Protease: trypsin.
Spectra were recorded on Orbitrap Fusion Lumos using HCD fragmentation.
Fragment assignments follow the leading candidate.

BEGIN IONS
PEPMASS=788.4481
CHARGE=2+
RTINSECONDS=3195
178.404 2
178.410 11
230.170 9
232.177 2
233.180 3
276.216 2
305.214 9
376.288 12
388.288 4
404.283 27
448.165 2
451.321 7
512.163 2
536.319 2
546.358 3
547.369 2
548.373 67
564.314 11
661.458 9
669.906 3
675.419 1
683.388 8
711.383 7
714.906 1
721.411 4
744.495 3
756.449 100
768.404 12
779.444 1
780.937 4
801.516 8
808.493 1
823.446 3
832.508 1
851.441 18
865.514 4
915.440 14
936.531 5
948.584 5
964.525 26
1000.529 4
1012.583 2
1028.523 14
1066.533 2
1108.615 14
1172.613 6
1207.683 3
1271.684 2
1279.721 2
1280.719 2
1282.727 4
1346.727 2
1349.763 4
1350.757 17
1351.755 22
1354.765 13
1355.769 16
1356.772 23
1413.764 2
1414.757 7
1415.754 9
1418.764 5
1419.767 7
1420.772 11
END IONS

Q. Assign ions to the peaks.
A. {"precursor-CH4SO(2+)": 756.449, "y2": 548.373, "b1": 404.283, "b6-CH4SO": 964.525, "b5-CH4SO": 851.441, "b6": 1028.523, "y7-CH4SO": 1108.615, "b5": 915.440, "b4": 768.404, "a1": 376.288, "b2": 564.314, "intact tag": 305.214, "y3": 661.458, "a3": 683.388, "y5-CH4SO": 801.516, "b3": 711.383, "y1": 451.321, "y7": 1172.613, "y6-CH4SO": 948.584, "y5": 865.514, "a6": 1000.529, "y4-CH4SO": 744.495, "a2": 536.319, "y6": 1012.583, "int(C[Carbamidomethyl]FGM[Oxidation])": 512.163, "y4": 808.493, "precursor-H2O(2+)": 779.444}

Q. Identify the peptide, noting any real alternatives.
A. [TMTpro]-VC[Carbamidomethyl]FGM[Oxidation]LPK[TMTpro]
Estimated confidence: confident, 99%

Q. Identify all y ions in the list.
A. y1, y2, y3, y4, y5, y6 and y7.

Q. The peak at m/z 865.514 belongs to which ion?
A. At m/z 865.514: y5, corresponding to the last 5 residues (GMLPK), charge 1+.

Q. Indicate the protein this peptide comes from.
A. Peptidyl-tRNA hydrolase 2, mitochondrial (PTRH2, Q9Y3E5), residues 35 to 42.